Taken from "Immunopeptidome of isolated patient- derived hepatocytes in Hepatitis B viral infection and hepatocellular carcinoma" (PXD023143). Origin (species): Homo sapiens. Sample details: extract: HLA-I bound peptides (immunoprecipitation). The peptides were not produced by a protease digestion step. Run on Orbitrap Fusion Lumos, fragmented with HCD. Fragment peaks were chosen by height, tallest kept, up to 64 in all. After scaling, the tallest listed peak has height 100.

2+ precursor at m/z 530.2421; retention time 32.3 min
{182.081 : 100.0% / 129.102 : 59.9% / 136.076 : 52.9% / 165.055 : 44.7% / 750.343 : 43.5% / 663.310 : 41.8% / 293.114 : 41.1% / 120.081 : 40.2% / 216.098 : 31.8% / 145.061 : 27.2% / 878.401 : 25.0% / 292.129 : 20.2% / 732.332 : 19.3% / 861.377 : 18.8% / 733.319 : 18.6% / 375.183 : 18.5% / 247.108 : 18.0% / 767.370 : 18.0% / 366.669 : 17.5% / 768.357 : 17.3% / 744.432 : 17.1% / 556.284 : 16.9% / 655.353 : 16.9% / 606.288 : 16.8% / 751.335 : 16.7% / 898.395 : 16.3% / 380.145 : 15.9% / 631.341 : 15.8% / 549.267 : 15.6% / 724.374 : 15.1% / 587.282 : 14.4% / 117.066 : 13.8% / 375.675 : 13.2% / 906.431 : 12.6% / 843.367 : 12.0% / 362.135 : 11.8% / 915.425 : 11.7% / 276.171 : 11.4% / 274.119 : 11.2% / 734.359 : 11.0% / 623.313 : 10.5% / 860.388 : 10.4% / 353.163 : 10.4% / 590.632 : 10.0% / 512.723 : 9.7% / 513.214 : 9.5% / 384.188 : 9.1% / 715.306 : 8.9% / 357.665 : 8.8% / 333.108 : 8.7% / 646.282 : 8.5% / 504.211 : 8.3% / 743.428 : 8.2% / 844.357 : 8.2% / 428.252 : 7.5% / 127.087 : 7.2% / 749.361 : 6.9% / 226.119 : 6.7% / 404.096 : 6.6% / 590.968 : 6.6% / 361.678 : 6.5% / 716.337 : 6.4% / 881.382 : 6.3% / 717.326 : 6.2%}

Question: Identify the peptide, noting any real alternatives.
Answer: GSFKENSQY (near certain)

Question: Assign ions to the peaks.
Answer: 182.081 y1; 768.357 y6; 915.425 y7; 145.061 b2; 292.129 b3; 549.267 b5; 663.310 b6; 750.343 b7; 375.675 b7++; 878.401 b8; 293.114 y2-NH3; 380.145 y3-NH3; 898.395 y7-NH3; 274.119 b3-H2O; 646.282 b6-NH3; 732.332 b7-H2O; 733.319 b7-NH3; 366.669 b7-H2O++; 860.388 b8-H2O; 861.377 b8-NH3; 117.066 a2; 216.098 SQ internal; 276.171 FK internal; 120.081 F immonium; 136.076 Y immonium

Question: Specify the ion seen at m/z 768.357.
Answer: mz=768.357; ion=y6; description=the last 6 residues (KENSQY), charge 1+

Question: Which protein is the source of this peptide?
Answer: Complement C5 (C5, P01031), residues 1116 to 1124.